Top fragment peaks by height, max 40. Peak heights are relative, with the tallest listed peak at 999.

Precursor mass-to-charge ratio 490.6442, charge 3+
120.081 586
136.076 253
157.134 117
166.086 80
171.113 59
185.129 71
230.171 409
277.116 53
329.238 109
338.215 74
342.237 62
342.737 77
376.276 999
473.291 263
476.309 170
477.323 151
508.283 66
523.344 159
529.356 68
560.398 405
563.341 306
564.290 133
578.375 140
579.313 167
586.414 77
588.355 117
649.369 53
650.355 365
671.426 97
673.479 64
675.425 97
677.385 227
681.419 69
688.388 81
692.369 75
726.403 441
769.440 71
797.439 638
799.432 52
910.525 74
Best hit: [TMT6plex]-VYAYALALK[TMT6plex]
Confidence: 99%
Chemical formula: C66[13C]8H118N12[15N]2O16
Calculated mass: 1468.9059 Da
Explained intensity: 52%
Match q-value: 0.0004
Protein match: ADP-sugar pyrophosphatase (Nudt5, Q6AY63)
Location: 197-205
Protein's organism: Rattus norvegicus
Observed mass: 1468.911 Da
Residues the ladder does not order: Y2-A3, A7-L8
Matched peaks:
immonium Y	136.08
internal-AL-CO	157.13
internal-AL	185.13
tag ion	230.17
b1	329.24
y1	376.28
y3	560.40
b3	563.34
y4	673.48
b4	726.40
a5	769.44
b5	797.44
b6	910.53
Probable second peptide in the scan: [TMT6plex]-MFAAFPTTK[TMT6plex] (3+), giving y2 477.32, b2 508.28, y3 578.38, b3 579.31, b4 650.36, y4 675.43

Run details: The analysed material came from Rattus norvegicus. Conditions of this sample: material: adenohypophysis; multiplexed conditions: negative control and GnRH (gonadorelin) treated. Proteins were subjected to digestion with trypsin. Measured on Q Exactive HF (HCD).